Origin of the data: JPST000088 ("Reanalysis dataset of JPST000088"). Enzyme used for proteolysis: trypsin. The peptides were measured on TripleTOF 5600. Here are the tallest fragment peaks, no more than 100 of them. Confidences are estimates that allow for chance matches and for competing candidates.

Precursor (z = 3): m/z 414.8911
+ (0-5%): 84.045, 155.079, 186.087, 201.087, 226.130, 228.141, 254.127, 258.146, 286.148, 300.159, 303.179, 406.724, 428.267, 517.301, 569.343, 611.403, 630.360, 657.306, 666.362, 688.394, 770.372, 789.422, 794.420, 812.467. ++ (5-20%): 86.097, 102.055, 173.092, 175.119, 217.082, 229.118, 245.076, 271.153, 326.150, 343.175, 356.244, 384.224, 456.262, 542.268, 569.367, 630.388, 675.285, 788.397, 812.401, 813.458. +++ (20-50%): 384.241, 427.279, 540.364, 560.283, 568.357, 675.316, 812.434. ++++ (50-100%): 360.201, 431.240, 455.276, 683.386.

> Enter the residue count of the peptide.
Length: 11 residues.

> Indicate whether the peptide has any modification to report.
Negative.

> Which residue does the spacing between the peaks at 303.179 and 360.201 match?
Gap: 57.022 | Match: glycine (G) | Residue mass: 57.021

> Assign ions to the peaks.
84.045 (imm(E-H2O)); 86.097 (imm(L/I)); 102.055 (imm(E)); 173.092 (int(EA-CO)); 175.119 (y(1)); 186.087 (int(GQ)); 201.087 (int(EA)); 217.082 (int(DE-CO)); 228.141 (b(4) 2+); 229.118 (int(LD)); 245.076 (int(DE)); 254.127 (b(2)-NH3); 271.153 (b(2)); 286.148 (y(2)-NH3); 300.159 (int(ALD)); 303.179 (y(2)); 343.175 (y(3)-NH3); 356.244 (a(3)); 360.201 (y(3)); 384.241 (b(3)); 406.724 (b(7) 2+); 427.279 (a(4)); 431.240 (y(4)); 455.276 (b(4)); 540.364 (a(5)); 542.268 (y(5)-H2O); 560.283 (y(5)); 568.357 (b(5)); 657.306 (y(6)-H2O); 666.362 (b(6)-NH3); 675.316 (y(6)); 683.386 (b(6)); 770.372 (y(7)-H2O); 788.397 (y(7)); 794.420 (b(7)-H2O); 812.434 (b(7))

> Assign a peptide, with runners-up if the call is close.
RNLALDEAGQR, confident

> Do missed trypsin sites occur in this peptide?
The missed-cleavage count is 1, with no cut after R1.

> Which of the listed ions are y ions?
y1, y2, y3, y4, y5, y6 and y7.